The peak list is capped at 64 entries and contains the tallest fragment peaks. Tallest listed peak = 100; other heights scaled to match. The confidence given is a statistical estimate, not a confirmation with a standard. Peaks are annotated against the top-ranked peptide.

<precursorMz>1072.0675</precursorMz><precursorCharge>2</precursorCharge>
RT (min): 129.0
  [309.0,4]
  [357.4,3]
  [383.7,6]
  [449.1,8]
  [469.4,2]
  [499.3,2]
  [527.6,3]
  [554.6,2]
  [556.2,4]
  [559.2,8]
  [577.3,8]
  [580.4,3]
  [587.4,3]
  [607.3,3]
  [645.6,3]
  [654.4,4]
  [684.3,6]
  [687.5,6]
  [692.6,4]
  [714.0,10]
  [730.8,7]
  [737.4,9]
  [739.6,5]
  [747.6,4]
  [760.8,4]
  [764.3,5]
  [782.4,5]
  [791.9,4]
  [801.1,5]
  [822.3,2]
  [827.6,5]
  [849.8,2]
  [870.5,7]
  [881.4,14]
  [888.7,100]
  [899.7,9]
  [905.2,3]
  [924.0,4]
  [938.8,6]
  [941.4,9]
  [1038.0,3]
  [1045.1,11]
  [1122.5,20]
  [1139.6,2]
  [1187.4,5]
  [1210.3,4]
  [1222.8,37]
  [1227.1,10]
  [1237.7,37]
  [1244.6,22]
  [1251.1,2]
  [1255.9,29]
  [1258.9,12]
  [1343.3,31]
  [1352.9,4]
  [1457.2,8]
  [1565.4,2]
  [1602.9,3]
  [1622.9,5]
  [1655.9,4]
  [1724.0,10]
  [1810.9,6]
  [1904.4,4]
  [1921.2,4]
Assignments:
y6: 577.3
y7: 692.6
y9: 888.7
y13: 1244.6
b7: 687.5
b9: 899.7
b13: 1255.9
b14: 1352.9
y9-H2O: 870.5
b5-H2O: 469.4
b8-H2O: 782.4
b10-H2O: 938.8
b13-H2O: 1237.7
Likeliest peptide: SLTQGSLIVGDLAPVN[Deamidated]GTSQGK
Reliability: likely
Not ruled out: SLTQGSLIVGDLAPVNGTSQ[Deamidated]GK (long shot)
Protein: Basement membrane-specific heparan sulfate proteoglycan core protein (HSPG2, P98160)
Position in protein: 3765-3786
Taxon: Homo sapiens

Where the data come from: Organism of origin: Homo sapiens. Conditions of this sample: material: fallopian tube (proximal); clinical group: healthy; extract: ECM-enriched fraction. The proteins underwent trypsin digestion. Spectrometer: Q Exactive. Fragments were measured at unit resolution, so match them within 0.5 m/z.